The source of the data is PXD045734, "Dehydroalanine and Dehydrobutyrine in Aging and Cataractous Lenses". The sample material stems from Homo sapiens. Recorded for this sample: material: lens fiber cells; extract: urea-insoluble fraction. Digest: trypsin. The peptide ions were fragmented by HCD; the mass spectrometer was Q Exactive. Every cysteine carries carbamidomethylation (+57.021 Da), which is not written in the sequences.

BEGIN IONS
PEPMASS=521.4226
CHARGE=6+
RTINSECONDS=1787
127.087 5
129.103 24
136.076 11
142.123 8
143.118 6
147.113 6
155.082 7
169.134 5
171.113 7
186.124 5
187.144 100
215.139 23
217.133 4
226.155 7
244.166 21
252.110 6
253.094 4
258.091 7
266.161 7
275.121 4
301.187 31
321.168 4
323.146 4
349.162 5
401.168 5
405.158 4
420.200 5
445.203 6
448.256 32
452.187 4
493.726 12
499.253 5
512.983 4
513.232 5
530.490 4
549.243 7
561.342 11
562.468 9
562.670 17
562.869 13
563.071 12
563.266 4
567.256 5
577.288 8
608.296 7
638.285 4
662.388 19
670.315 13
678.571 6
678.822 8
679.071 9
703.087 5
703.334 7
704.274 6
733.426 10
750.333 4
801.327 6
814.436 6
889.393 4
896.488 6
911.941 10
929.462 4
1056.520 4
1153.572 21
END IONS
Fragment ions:
147.113: y1
244.166: y2
301.187: y3
448.256: y4
561.342: y5
662.388: y6
733.426: y7
896.488: y8
1056.520: y9
1153.572: y10
577.288: y10^2
911.941: y15^2
608.296: y15^3
215.139: b2
129.103: y1-H2O
226.155: y2-H2O
187.144: a2
127.087: int PG-CO
155.082: int PG
186.124: int GK
252.110: int GGH
253.094: int HD
258.091: int PC
266.161: int HK
323.146: int GGHA
349.162: int PGGH
405.158: int PFC
420.200: int PGGHA
549.243: int PGGHAE
670.315: int PFCHK
136.076: imm. Y
Leading candidate: TLTPGGHAEHDGKPFCHKPCYATLFGPK, probability 0.90
PTMs: only the fixed ones; Formula: C140H207N39O39S2; Error: +2.1 ppm; Matched intensity: 67%; Species: Homo sapiens; Stretches of unproven order: T1-L2, T3-K13, P14-K18